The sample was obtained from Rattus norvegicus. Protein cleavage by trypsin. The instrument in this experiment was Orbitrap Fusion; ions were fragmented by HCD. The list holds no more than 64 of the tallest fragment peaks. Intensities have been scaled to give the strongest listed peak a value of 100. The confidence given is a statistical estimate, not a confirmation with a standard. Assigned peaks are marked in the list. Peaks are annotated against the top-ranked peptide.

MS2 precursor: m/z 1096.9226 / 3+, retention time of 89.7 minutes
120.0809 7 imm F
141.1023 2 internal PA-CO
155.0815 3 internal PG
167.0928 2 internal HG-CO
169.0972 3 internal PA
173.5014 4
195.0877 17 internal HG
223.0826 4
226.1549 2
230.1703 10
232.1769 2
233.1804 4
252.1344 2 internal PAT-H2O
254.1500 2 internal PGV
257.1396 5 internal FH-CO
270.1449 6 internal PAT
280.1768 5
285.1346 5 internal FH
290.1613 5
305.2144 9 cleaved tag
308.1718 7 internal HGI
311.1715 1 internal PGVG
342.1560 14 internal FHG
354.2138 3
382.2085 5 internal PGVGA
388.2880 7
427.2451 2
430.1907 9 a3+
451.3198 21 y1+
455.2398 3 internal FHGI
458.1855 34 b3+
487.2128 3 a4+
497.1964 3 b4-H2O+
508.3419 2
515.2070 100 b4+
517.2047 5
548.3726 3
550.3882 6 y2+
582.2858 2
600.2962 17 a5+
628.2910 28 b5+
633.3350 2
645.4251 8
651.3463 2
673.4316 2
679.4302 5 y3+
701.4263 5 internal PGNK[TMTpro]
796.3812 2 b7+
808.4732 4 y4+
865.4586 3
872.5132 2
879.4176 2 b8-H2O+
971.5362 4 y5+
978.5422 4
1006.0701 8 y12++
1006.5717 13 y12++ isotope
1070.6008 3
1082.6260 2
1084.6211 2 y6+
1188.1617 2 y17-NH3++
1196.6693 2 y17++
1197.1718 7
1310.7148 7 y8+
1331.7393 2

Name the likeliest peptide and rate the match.
[Acetyl]-MFHGIPATPGVGAPGNK[TMTpro]PELYEEVK[TMTpro]
Confidence: secure